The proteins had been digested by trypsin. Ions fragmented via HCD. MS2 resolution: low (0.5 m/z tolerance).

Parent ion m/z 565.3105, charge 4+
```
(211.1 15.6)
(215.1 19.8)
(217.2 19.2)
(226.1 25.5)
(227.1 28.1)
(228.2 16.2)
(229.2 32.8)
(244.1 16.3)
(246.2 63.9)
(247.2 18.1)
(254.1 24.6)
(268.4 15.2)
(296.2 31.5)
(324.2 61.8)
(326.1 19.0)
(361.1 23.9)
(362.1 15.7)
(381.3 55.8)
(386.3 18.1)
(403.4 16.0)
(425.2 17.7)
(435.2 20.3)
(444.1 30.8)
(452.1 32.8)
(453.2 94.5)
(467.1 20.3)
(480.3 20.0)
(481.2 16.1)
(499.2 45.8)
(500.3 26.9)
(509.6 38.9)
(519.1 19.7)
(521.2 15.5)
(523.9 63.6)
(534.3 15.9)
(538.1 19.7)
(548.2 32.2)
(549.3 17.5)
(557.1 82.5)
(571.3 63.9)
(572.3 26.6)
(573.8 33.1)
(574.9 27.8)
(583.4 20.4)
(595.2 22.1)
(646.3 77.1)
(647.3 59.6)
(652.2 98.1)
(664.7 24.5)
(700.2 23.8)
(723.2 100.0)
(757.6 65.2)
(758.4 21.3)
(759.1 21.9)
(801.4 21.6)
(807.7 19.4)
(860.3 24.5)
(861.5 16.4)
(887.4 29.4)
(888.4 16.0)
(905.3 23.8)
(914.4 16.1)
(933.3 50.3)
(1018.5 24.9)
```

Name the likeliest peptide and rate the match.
{"KGSLLFVDAYQSAGHIPIDVK": "99%"}

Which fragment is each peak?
[(246.2, "y2 +VK"), (361.1, "y3 +D"), (571.3, "y5 +PI"), (519.1, "y10 2+"), (664.7, "y12 2+ +YQ"), (700.2, "y13 2+ +A"), (467.1, "y13 3+"), (757.6, "y14 2+ +D"), (386.3, "b4"), (499.2, "b5 +L"), (646.3, "b6 +F"), (548.2, "b10 2+"), (914.4, "b9-NH3"), (572.3, "y5 iso1")]

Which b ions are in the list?
b4, b5, b6 and b10.

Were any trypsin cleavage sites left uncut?
Count: 1. Location: after K1.